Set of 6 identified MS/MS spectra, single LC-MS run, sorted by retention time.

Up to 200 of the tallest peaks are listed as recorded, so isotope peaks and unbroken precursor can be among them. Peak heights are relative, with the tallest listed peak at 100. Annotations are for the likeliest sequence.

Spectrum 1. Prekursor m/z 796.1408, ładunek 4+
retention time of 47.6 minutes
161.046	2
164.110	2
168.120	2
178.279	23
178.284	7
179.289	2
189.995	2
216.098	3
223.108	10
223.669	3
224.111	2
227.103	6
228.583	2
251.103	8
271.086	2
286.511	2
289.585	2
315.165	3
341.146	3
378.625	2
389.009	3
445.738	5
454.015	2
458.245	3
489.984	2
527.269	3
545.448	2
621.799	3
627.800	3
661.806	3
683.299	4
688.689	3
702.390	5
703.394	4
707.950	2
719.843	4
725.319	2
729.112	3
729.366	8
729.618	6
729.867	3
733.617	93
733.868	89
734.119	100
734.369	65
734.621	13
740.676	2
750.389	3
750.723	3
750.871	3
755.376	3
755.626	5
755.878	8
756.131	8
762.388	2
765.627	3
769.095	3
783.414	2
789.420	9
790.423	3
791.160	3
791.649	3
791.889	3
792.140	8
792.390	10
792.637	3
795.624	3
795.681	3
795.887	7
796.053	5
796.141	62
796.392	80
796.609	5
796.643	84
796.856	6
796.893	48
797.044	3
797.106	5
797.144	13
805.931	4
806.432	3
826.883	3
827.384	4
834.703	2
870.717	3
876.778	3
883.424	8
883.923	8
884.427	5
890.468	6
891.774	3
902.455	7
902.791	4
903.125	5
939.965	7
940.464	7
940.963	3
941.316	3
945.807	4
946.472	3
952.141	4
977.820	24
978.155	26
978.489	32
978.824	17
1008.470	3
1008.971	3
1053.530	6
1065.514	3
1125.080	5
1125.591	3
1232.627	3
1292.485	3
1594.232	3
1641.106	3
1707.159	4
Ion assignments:
| m/z | ion |
|---|---|
| 702.390 | y7 |
| 789.420 | y8 |
| 890.468 | y9 |
| 445.738 | y9++ |
| 1053.530 | y10 |
| 527.269 | y10++ |
| 805.931 | y15++ |
| 1125.080 | y21++ |
| 750.389 | y21+++ |
| 783.414 | y22+++ |
| 902.455 | y25+++ |
| 977.820 | y27+++ |
| 733.617 | y27++++ |
| 755.376 | y28++++ |
| 251.103 | b2 |
| 1008.470 | b18++ |
| 223.108 | a2 |
| 791.889 | precursor-NH3++++ |
| 796.141 | precursor++++ |
| 224.111 | a2 iso1 |
| 703.394 | y7 iso1 |
| 733.868 | y27++++ iso1 |
| 734.119 | y27++++ iso2 |
| 734.369 | y27++++ iso3 |
| 750.723 | y21+++ iso1 |
| 755.626 | y28++++ iso1 |
| 755.878 | y28++++ iso2 |
| 756.131 | y28++++ iso3 |
| 790.423 | y8 iso1 |
| 792.140 | precursor-NH3++++ iso1 |
| 792.390 | precursor-NH3++++ iso2 |
| 792.637 | precursor-NH3++++ iso3 |
| 796.392 | precursor++++ iso1 |
| 796.643 | precursor++++ iso2 |
| 796.893 | precursor++++ iso3 |
| 806.432 | y15++ iso1 |
| 902.791 | y25+++ iso1 |
| 903.125 | y25+++ iso2 |
| 978.155 | y27+++ iso1 |
| 978.489 | y27+++ iso2 |
| 978.824 | y27+++ iso3 |
| 1008.971 | b18++ iso1 |
| 1125.591 | y21++ iso1 |
Suggested sequence: YSPENQDVSVSLDHPAYIIYTSGSTGRPK - good
Modifications: none
Formula: C140H213N37O48

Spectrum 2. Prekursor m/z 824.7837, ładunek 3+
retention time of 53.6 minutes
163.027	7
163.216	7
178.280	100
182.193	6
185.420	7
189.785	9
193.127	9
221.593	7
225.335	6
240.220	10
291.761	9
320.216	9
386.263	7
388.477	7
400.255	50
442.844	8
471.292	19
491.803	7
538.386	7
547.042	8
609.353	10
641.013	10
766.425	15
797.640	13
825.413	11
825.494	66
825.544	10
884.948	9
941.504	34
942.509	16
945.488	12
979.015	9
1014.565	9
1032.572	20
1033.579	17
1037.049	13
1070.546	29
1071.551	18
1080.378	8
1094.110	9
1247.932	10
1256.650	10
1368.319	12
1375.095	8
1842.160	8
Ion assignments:
| m/z | ion |
|---|---|
| 400.255 | y4 |
| 471.292 | y5 |
| 941.504 | y10 |
| 1070.546 | y11 |
| 1256.650 | y13 |
| 1032.572 | b10 |
| 766.425 | b15++ |
| 1037.049 | b21++ |
| 1014.565 | b10-H2O |
| 942.509 | y10 iso1 |
| 1033.579 | b10 iso1 |
| 1071.551 | y11 iso1 |
Suggested sequence: KLLM(+15.99)LTTGGTIASVEGENGLAPGVK - good
Modifications: oxidation on M4
Formula: C107H186N28O36S

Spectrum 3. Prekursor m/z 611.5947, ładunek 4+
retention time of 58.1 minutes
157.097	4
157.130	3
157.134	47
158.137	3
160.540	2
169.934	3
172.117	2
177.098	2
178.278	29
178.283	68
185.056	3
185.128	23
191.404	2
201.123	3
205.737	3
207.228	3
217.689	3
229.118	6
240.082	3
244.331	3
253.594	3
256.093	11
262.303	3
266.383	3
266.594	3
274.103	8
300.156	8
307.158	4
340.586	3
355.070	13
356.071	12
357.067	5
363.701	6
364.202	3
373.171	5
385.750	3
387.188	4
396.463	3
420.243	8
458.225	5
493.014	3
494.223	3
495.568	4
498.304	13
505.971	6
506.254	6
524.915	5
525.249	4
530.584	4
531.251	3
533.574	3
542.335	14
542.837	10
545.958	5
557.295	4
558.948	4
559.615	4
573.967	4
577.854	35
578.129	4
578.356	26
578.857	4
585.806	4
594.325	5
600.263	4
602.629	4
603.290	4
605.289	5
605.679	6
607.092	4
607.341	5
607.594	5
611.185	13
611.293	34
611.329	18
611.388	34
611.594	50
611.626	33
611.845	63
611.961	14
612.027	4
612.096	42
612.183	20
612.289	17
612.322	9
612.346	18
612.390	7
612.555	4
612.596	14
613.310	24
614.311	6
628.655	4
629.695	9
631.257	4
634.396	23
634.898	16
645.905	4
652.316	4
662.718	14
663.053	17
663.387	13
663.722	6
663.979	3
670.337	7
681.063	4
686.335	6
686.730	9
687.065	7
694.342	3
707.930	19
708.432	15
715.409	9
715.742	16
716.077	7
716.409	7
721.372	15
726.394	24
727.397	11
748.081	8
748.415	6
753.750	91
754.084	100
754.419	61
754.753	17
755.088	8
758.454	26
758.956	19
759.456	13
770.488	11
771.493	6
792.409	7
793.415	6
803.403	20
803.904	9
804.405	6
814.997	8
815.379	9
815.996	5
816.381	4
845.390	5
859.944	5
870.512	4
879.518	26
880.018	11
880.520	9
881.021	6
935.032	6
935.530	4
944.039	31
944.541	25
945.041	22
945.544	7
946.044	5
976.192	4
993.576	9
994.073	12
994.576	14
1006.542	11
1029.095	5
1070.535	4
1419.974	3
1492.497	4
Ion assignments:
| m/z | ion |
|---|---|
| 770.488 | y7 |
| 385.750 | y7++ |
| 542.335 | y10++ |
| 577.854 | y11++ |
| 634.396 | y12++ |
| 707.930 | y13++ |
| 758.454 | y14++ |
| 505.971 | y14+++ |
| 814.997 | y15++ |
| 879.518 | y16++ |
| 944.039 | y17++ |
| 629.695 | y17+++ |
| 993.576 | y18++ |
| 662.718 | y18+++ |
| 1029.095 | y19++ |
| 715.409 | y20+++ |
| 753.750 | y21+++ |
| 185.128 | b2 |
| 300.156 | b3 |
| 387.188 | b4 |
| 458.225 | b5 |
| 557.295 | b6 |
| 686.335 | b7 |
| 815.379 | b8 |
| 201.123 | y2-NH3 |
| 870.512 | y16-H2O++ |
| 935.032 | y17-H2O++ |
| 157.134 | a2 |
| 607.092 | precursor-H2O++++ |
| 607.341 | precursor-NH3++++ |
| 611.594 | precursor++++ |
| 229.118 | internal-ID |
| 256.093 | internal-DSA-H2O |
| 274.103 | internal-DSA |
| 373.171 | internal-DSAV |
| 158.137 | a2 iso1 |
| 542.837 | y10++ iso1 |
| 578.356 | y11++ iso1 |
| 578.857 | y11++ iso2 |
| 607.594 | precursor-NH3++++ iso1 |
| 611.845 | precursor++++ iso1 |
| 612.096 | precursor++++ iso2 |
| 634.898 | y12++ iso1 |
| 663.053 | y18+++ iso1 |
| 663.387 | y18+++ iso2 |
| 663.722 | y18+++ iso3 |
| 708.432 | y13++ iso1 |
| 715.742 | y20+++ iso1 |
| 716.077 | y20+++ iso2 |
| 716.409 | y20+++ iso3 |
| 754.084 | y21+++ iso1 |
| 754.419 | y21+++ iso2 |
| 754.753 | y21+++ iso3 |
| 758.956 | y14++ iso1 |
| 759.456 | y14++ iso2 |
| 771.493 | y7 iso1 |
| 816.381 | b8 iso1 |
| 880.018 | y16++ iso1 |
| 880.520 | y16++ iso2 |
| 881.021 | y16++ iso3 |
| 935.530 | y17-H2O++ iso1 |
| 944.541 | y17++ iso1 |
| 945.041 | y17++ iso2 |
| 945.544 | y17++ iso3 |
| 994.073 | y18++ iso1 |
| 994.576 | y18++ iso2 |
Suggested sequence: AIDSAVEELTFIAGQKPVVTRAK - firm
Modifications: none
Formula: C109H183N29O34

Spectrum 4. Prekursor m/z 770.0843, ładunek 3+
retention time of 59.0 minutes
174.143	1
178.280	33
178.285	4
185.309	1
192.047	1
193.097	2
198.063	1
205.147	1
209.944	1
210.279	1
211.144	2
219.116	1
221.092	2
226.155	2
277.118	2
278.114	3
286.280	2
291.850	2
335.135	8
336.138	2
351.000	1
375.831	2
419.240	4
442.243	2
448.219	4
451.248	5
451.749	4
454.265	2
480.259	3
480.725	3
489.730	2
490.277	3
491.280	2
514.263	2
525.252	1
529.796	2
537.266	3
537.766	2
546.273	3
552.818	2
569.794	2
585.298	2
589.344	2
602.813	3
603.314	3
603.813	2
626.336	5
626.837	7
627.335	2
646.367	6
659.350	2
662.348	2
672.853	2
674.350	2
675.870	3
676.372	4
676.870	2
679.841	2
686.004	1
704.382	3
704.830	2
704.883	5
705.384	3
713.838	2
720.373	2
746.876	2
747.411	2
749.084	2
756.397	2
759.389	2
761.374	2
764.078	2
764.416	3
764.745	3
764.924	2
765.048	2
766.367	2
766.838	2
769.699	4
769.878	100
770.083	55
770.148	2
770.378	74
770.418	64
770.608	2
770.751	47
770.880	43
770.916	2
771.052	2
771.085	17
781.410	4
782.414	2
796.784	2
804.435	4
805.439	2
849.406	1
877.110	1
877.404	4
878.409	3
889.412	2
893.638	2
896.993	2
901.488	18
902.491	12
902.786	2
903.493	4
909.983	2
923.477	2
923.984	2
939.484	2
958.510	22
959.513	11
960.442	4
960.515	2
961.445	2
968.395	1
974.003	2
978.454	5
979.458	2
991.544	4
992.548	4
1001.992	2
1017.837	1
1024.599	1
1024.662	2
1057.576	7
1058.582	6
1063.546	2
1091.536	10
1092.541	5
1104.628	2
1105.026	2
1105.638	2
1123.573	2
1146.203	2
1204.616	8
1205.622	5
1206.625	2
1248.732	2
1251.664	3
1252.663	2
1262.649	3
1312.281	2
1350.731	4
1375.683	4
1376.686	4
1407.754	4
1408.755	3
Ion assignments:
| m/z | ion |
|---|---|
| 419.240 | y3 |
| 490.277 | y4 |
| 589.344 | y5 |
| 646.367 | y6 |
| 747.411 | y7 |
| 804.435 | y8 |
| 901.488 | y9 |
| 451.248 | y9++ |
| 958.510 | y10 |
| 1057.576 | y11 |
| 1204.616 | y12 |
| 602.813 | y12++ |
| 659.350 | y13++ |
| 211.144 | b2 |
| 454.265 | b4 |
| 781.410 | b7 |
| 991.544 | b9 |
| 1104.628 | b10 |
| 552.818 | b10++ |
| 1251.664 | b11 |
| 626.336 | b11++ |
| 1350.731 | b12 |
| 675.870 | b12++ |
| 1407.754 | b13 |
| 704.382 | b13++ |
| 909.983 | b18++ |
| 442.243 | y9-H2O++ |
| 662.348 | b6-H2O |
| 764.078 | precursor-H2O+++ |
| 770.083 | precursor+++ |
| 451.749 | y9++ iso1 |
| 603.314 | y12++ iso1 |
| 603.813 | y12++ iso2 |
| 626.837 | b11++ iso1 |
| 627.335 | b11++ iso2 |
| 676.372 | b12++ iso1 |
| 676.870 | b12++ iso2 |
| 704.883 | b13++ iso1 |
| 705.384 | b13++ iso2 |
| 764.416 | precursor-H2O+++ iso1 |
| 764.745 | precursor-H2O+++ iso2 |
| 770.418 | precursor+++ iso1 |
| 770.751 | precursor+++ iso2 |
| 782.414 | b7 iso1 |
| 805.439 | y8 iso1 |
| 902.491 | y9 iso1 |
| 903.493 | y9 iso2 |
| 959.513 | y10 iso1 |
| 960.515 | y10 iso2 |
| 992.548 | b9 iso1 |
| 1058.582 | y11 iso1 |
| 1105.638 | b10 iso1 |
| 1205.622 | y12 iso1 |
| 1206.625 | y12 iso2 |
| 1252.663 | b11 iso1 |
| 1408.755 | b13 iso1 |
Suggested sequence: LPKDPETPIIM(+15.99)VGPGTGVAPFR - firm
Modifications: oxidation on M11
Formula: C105H170N26O30S

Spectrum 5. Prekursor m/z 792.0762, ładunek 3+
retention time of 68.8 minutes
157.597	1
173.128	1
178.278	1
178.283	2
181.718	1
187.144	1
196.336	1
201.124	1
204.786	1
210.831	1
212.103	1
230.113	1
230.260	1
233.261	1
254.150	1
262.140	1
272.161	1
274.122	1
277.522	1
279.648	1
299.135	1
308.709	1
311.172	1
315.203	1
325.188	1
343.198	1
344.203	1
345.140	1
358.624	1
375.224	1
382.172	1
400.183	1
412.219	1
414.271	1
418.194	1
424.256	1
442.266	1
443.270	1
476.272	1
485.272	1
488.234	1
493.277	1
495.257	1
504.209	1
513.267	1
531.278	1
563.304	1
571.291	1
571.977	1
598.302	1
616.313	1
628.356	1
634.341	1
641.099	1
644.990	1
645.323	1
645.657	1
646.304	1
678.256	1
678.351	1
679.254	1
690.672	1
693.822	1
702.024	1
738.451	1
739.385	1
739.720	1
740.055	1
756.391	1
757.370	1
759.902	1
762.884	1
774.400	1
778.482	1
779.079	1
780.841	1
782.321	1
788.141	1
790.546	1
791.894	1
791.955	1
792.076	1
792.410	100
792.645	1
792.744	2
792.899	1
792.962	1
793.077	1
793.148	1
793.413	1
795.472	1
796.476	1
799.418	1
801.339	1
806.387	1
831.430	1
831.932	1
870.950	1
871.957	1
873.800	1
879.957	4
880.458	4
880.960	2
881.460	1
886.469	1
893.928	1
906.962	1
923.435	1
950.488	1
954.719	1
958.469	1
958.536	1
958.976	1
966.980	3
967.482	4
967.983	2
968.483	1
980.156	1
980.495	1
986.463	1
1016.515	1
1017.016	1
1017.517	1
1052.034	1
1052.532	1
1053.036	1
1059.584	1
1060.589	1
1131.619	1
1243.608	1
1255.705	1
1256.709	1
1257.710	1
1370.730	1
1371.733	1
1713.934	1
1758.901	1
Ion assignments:
| m/z | ion |
|---|---|
| 187.144 | y3++ |
| 738.451 | y6 |
| 795.472 | y7 |
| 958.536 | y8 |
| 1059.584 | y9 |
| 1255.705 | y11 |
| 628.356 | y11++ |
| 1370.730 | y12 |
| 831.430 | y15++ |
| 1758.901 | y16 |
| 879.957 | y16++ |
| 966.980 | y17++ |
| 1016.515 | y18++ |
| 1052.034 | y19++ |
| 739.385 | y20+++ |
| 272.161 | b3 |
| 343.198 | b4 |
| 442.266 | b5 |
| 616.313 | b6 |
| 870.950 | y16-H2O++ |
| 958.469 | y17-NH3++ |
| 254.150 | b3-H2O |
| 325.188 | b4-H2O |
| 424.256 | b5-H2O |
| 598.302 | b6-H2O |
| 315.203 | a4 |
| 414.271 | a5 |
| 792.076 | precursor+++ |
| 173.128 | internal-SI-CO |
| 201.124 | internal-SI |
| 274.122 | internal-VC[+71.0371] |
| 504.209 | internal-PGSFD |
| 344.203 | b4 iso1 |
| 443.270 | b5 iso1 |
| 739.720 | y20+++ iso1 |
| 740.055 | y20+++ iso2 |
| 796.476 | y7 iso1 |
| 831.932 | y15++ iso1 |
| 880.458 | y16++ iso1 |
| 880.960 | y16++ iso2 |
| 881.460 | y16++ iso3 |
| 958.976 | y17-NH3++ iso1 |
| 967.482 | y17++ iso1 |
| 967.983 | y17++ iso2 |
| 968.483 | y17++ iso3 |
| 1017.016 | y18++ iso1 |
| 1017.517 | y18++ iso2 |
| 1052.532 | y19++ iso1 |
| 1053.036 | y19++ iso2 |
| 1060.589 | y9 iso1 |
| 1256.709 | y11 iso1 |
| 1257.710 | y11 iso2 |
| 1371.733 | y12 iso1 |
Suggested sequence: ASIAVC[+71.0371]PGSFDPVTYGHLDIIK - good

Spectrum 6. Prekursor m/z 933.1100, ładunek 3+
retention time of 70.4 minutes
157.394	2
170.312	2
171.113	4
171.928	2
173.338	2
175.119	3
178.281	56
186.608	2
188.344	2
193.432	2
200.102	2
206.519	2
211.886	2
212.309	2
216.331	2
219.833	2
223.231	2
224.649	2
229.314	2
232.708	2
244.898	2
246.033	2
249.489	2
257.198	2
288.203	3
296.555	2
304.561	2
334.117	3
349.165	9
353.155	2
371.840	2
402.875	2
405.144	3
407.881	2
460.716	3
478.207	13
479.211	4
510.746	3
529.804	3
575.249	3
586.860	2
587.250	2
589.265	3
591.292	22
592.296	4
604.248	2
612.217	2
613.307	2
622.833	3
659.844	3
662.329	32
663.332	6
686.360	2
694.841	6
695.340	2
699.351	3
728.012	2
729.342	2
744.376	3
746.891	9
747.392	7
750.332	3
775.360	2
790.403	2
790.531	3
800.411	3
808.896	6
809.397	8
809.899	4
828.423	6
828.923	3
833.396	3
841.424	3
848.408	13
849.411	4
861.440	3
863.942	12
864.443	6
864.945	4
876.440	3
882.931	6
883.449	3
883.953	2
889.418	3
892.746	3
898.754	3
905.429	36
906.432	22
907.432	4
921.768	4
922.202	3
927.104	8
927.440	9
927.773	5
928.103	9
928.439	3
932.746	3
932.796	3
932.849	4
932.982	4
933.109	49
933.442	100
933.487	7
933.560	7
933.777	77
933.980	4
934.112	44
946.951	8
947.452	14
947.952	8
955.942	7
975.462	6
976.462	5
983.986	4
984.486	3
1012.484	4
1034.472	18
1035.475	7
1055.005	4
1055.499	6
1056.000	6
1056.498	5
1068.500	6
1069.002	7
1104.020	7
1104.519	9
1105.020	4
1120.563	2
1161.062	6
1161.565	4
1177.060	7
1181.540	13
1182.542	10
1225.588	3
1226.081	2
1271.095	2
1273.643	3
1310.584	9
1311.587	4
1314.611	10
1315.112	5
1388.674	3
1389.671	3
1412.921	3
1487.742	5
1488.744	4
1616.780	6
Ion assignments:
| m/z | ion |
|---|---|
| 175.119 | y1 |
| 349.165 | y2 |
| 478.207 | y3 |
| 591.292 | y4 |
| 662.329 | y5 |
| 848.408 | y6 |
| 905.429 | y7 |
| 1034.472 | y8 |
| 1181.540 | y9 |
| 1310.584 | y10 |
| 1055.499 | y17++ |
| 171.113 | b2 |
| 575.249 | b6 |
| 775.360 | b8 |
| 1273.643 | b12 |
| 1388.674 | b13 |
| 694.841 | b13++ |
| 1487.742 | b14 |
| 744.376 | b14++ |
| 1616.780 | b15 |
| 808.896 | b15++ |
| 946.951 | b17++ |
| 975.462 | b18++ |
| 1068.500 | b19++ |
| 1104.020 | b20++ |
| 927.104 | precursor-H2O+++ |
| 933.109 | precursor+++ |
| 405.144 | internal-SGME |
| 479.211 | y3 iso1 |
| 592.296 | y4 iso1 |
| 663.332 | y5 iso1 |
| 695.340 | b13++ iso1 |
| 809.397 | b15++ iso1 |
| 809.899 | b15++ iso2 |
| 849.411 | y6 iso1 |
| 906.432 | y7 iso1 |
| 907.432 | y7 iso2 |
| 927.440 | precursor-H2O+++ iso1 |
| 927.773 | precursor-H2O+++ iso2 |
| 928.103 | precursor-H2O+++ iso3 |
| 933.442 | precursor+++ iso1 |
| 933.777 | precursor+++ iso2 |
| 934.112 | precursor+++ iso3 |
| 947.452 | b17++ iso1 |
| 947.952 | b17++ iso2 |
| 1035.475 | y8 iso1 |
| 1056.000 | y17++ iso1 |
| 1056.498 | y17++ iso2 |
| 1069.002 | b19++ iso1 |
| 1104.519 | b20++ iso1 |
| 1105.020 | b20++ iso2 |
| 1182.542 | y9 iso1 |
| 1311.587 | y10 iso1 |
| 1389.671 | b13 iso1 |
| 1488.744 | b14 iso1 |
Suggested sequence: VASGMELSLKQEDVEFEGWAIEC[+71.0371]R - good

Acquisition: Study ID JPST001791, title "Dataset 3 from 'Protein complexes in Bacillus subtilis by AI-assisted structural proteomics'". The sample was obtained from Bacillus subtilis subsp. subtilis str. 168. Recorded for this sample: strain: 168; material: cells, soluble proteome; treatment: in-cell crosslinking with DSSO; extract: crosslinked peptides enriched by cation exchange and size exclusion chromatography. Digestion was done with trypsin. What were the spectra measured on? Orbitrap Fusion Lumos.